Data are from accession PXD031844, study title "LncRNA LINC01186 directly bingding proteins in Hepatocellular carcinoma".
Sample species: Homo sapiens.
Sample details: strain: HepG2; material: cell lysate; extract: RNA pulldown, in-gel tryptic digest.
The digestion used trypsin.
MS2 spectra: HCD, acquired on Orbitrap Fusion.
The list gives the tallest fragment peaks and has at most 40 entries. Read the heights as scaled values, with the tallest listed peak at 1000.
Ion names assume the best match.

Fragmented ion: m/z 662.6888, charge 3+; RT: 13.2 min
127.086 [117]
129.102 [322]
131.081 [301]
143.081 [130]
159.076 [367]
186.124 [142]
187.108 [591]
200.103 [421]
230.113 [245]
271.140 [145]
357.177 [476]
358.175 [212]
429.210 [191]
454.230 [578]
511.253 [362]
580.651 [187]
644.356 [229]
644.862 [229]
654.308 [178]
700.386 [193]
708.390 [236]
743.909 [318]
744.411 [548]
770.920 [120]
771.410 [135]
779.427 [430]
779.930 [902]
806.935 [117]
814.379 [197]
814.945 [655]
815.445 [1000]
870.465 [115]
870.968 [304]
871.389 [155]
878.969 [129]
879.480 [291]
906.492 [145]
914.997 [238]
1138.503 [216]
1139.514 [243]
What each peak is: y12++ 644.356, y13++ 708.390, y14++ 743.909, y15++ 779.427, y16++ 814.945, y17++ 878.969, b2 159.076, b3 230.113, b4 358.175, b5 429.210, y1-H2O 129.102, y15-NH3++ 770.920, y17-NH3++ 870.465, a2 131.081, internal-AAG 200.103, internal-AAQ 271.140, y12++ iso1 644.862, y14++ iso1 744.411, y16++ iso1 815.445
What it could be:
  SAAQAAAQTNSNAAGKQLRK (prob. 0.90)
Share of listed intensity explained: 51%
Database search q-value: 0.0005
Protein: SERPINE1 mRNA-binding protein 1 (SERBP1, Q8NC51)
Observed mass: 1985.045 Da
Residues the ladder does not order: S1-A2, T9-K20